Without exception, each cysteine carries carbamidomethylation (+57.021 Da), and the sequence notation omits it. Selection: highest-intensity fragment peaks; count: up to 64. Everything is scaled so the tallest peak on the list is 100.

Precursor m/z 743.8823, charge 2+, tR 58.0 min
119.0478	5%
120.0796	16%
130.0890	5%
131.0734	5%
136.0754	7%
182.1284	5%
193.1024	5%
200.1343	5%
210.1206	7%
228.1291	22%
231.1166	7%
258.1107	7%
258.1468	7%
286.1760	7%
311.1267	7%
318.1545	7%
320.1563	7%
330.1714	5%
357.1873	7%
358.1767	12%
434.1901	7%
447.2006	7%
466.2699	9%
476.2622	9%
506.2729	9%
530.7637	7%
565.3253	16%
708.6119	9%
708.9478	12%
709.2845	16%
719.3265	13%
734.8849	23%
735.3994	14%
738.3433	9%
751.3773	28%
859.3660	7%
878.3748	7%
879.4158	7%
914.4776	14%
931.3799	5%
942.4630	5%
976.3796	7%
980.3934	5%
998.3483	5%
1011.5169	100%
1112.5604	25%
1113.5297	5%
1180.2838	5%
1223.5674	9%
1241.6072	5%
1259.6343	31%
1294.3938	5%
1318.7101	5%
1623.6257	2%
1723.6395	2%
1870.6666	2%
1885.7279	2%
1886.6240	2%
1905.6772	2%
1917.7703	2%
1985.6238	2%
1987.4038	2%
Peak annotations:
y9	1011.5169
y11	1259.6343
y10	1112.5604
parent-H2O++	734.8849
immonium F	120.0796
y5	565.3253
y8	914.4776
b6-NH3	719.3265
b3-NH3	358.1767
y4	466.2699
b11-H2O	1223.5674
immonium Y	136.0754
b2-H2O	210.1206
b3-H2O	357.1873
b11	1241.6072
Top candidate: QVFTPYGEVGYVK
Estimated confidence: 0.99
Modified residues: none
Calculated mass: 1485.7504 Da
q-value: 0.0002
Measured neutral mass: 1485.750 Da

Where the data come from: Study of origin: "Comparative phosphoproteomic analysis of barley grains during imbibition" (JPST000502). The digesting enzyme was trypsin. Instrument of acquisition: TripleTOF 5600.